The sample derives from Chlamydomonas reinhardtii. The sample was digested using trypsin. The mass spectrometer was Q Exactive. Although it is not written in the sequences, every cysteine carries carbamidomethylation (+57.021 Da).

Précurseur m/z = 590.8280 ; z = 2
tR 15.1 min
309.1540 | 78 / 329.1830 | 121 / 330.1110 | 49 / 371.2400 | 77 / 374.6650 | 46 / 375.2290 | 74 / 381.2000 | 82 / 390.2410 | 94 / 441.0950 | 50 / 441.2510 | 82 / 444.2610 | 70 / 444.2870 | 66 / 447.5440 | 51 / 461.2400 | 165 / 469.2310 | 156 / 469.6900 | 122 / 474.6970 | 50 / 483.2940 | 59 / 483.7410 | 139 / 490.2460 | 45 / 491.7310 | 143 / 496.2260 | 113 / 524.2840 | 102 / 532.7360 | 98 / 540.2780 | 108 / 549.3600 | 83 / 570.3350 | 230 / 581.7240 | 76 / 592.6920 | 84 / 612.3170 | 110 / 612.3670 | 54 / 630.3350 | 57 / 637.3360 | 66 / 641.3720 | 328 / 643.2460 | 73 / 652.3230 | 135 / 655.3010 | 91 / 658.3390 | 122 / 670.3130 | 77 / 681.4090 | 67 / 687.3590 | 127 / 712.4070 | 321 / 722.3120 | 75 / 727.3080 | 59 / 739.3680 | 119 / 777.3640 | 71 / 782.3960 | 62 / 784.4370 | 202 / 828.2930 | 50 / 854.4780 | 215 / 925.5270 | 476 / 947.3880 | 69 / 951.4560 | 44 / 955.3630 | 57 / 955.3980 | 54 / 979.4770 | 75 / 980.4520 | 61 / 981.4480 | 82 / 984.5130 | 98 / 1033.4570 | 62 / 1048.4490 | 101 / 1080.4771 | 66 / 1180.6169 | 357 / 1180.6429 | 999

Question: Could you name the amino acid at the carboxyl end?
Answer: Arginine, symbol R.

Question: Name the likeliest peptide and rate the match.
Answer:
* SPAAAAAAGAAPVR	firm, 99%

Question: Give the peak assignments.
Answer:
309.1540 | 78 [b4-H2O+] / 329.1830 | 121 [?] / 330.1110 | 49 [?] / 371.2400 | 77 [y3+] / 374.6650 | 46 [?] / 375.2290 | 74 [?] / 381.2000 | 82 [?] / 390.2410 | 94 [?] / 441.0950 | 50 [?] / 441.2510 | 82 [?] / 444.2610 | 70 [?] / 444.2870 | 66 [?] / 447.5440 | 51 [?] / 461.2400 | 165 [?] / 469.2310 | 156 [?] / 469.6900 | 122 [?] / 474.6970 | 50 [?] / 483.2940 | 59 [?] / 483.7410 | 139 [?] / 490.2460 | 45 [?] / 491.7310 | 143 [?] / 496.2260 | 113 [?] / 524.2840 | 102 [?] / 532.7360 | 98 [?] / 540.2780 | 108 [b7+] / 549.3600 | 83 [?] / 570.3350 | 230 [y6+] / 581.7240 | 76 [?] / 592.6920 | 84 [?] / 612.3170 | 110 [?] / 612.3670 | 54 [?] / 630.3350 | 57 [?] / 637.3360 | 66 [?] / 641.3720 | 328 [y7+] / 643.2460 | 73 [?] / 652.3230 | 135 [?] / 655.3010 | 91 [?] / 658.3390 | 122 [?] / 670.3130 | 77 [?] / 681.4090 | 67 [?] / 687.3590 | 127 [?] / 712.4070 | 321 [y8+] / 722.3120 | 75 [?] / 727.3080 | 59 [?] / 739.3680 | 119 [b10+] / 777.3640 | 71 [?] / 782.3960 | 62 [?] / 784.4370 | 202 [?] / 828.2930 | 50 [?] / 854.4780 | 215 [y10+] / 925.5270 | 476 [y11+] / 947.3880 | 69 [?] / 951.4560 | 44 [?] / 955.3630 | 57 [?] / 955.3980 | 54 [?] / 979.4770 | 75 [?] / 980.4520 | 61 [?] / 981.4480 | 82 [?] / 984.5130 | 98 [?] / 1033.4570 | 62 [?] / 1048.4490 | 101 [?] / 1080.4771 | 66 [?] / 1180.6169 | 357 [?] / 1180.6429 | 999 [parent+]

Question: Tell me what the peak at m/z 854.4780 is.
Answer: The peak at m/z 854.4780 comes from y10+, that is, the last 10 residues (AAAAGAAPVR), charge 1+.

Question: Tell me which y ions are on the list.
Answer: y3, y6, y7, y8, y10 and y11.